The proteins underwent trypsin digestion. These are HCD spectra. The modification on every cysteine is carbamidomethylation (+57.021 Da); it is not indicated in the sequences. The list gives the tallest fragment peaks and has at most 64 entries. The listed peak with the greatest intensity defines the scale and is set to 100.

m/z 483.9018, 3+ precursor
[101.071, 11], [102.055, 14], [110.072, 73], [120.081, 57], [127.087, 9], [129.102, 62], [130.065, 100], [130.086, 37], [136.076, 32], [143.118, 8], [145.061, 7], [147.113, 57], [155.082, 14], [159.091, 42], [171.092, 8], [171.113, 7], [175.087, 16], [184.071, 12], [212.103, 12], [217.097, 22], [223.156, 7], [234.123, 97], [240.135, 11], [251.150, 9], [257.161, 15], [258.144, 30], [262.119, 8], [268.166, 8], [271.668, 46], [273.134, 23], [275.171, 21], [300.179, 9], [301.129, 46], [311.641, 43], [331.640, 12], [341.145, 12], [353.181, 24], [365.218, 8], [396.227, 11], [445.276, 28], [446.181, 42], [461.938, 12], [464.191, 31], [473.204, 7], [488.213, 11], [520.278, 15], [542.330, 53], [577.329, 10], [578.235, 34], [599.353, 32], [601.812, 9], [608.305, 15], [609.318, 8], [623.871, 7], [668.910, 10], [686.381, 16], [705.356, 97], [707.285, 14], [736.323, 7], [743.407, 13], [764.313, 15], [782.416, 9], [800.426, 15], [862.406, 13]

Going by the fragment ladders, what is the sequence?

From precursor m/z 483.9018 and charge 3+, the neutral mass comes to 1448.684 Da.

y ladder, starting at 19.018 for water plus a proton, read from the C-terminus:
y1 147.113: +128.095 = K
y2 275.171: +128.058 = Q
y4 445.276: +170.105 = a gap, perhaps A + V, or G + L/I
y5 542.330: +97.054 = P
y6 599.353: +57.023 = G
y7 686.381: +87.028 = S
y8 743.407: +57.026 = G
y9 800.426: +57.019 = G
From the end of the y ladder to the whole peptide (MH+): 649.26 = a gap that this step does not resolve

The b ladder begins at 1.007 (a proton) and is read from the N-terminus:
b2 301.129: +300.122 = a gap, perhaps H + Y, or N + W
b3 464.191: +163.062 = Y
b? 764.313: +300.122 = a gap, perhaps H + Y, or N + W

From b 464.191, y 800.426 and the neutral mass: 186.08 = W

Result: [300.122 Da]YWGGSGP[170.105 Da]QK, incomplete where a mass is shown.

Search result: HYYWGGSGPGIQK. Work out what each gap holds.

HY weighs 300.122, for the gap of 300.122.
GI weighs 170.106, for the gap of 170.105.
Peptide mass: 1448.684 Da (calculated).

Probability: 99%
Peak assignments:
imm(H) 110.072
y1-H2O+ 129.102
y1+ 147.113
y5+ 542.330
b2+ 301.129
y5++ 271.668
b3-H2O+ 446.181
imm(W) 159.091
y1-NH3+ 130.086
y6+ 599.353
imm(Y) 136.076
b3+ 464.191
y2-NH3+ 258.144
y4+ 445.276
a2+ 273.134
y2+ 275.171
y7+ 686.381
y9+ 800.426
b6+ 764.313
y2-H2O+ 257.161
internal GP 155.082
y8+ 743.407
internal GPG 212.103
imm(Q) 101.071
y6++ 300.179
y9-H2O+ 782.416
internal GP-CO 127.087
internal PGI 268.166
internal GI-CO 143.118
internal GI 171.113
a6+ 736.323
internal GS 145.061